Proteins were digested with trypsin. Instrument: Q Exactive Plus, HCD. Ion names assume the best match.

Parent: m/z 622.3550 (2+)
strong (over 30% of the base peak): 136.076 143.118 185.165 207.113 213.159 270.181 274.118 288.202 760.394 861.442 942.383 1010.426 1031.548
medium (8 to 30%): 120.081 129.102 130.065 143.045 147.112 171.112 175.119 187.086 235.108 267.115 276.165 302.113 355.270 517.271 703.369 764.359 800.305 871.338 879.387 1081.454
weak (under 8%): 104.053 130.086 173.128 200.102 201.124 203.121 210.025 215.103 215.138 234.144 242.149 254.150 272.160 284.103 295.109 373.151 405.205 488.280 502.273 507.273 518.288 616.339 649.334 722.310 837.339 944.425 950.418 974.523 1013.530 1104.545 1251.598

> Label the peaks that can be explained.
175.12 (y1 +R); 288.20 (y2 +I); 517.27 (y4 +ND); 616.34 (y5 +V); 703.37 (y6 +S); 760.39 (y7 +G); 861.44 (y8 +T); 974.52 (y9 +L); 1031.55 (y10 +G); 213.16 (b2 +LV); 270.18 (b3 +G); 1013.53 (y10-H2O); 507.27 (y10-H2O^2+); 185.17 (a2); 143.12 (int. GL-CO); 171.11 (int. GL); 215.14 (int. LT); 254.15 (int. GLT-H2O); 272.16 (int. GLT)

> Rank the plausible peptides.
LVGLTGSVNDIR
Est. probability: 99%
Next best: nothing close

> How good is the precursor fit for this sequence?
The theoretical value, m/z 622.3539, yields a relative error of +1.8 ppm.

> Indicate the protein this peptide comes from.
Thioredoxin domain-containing protein (AXG93_872s1270, A0A176VJL9), residues 212 to 223.

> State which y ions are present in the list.
y1, y2, y4, y5, y6, y7, y8, y9 and y10.

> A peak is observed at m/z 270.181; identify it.
Ion: b3. m/z: 270.181. Corresponds to the first 3 residues (LVG), charge 1+.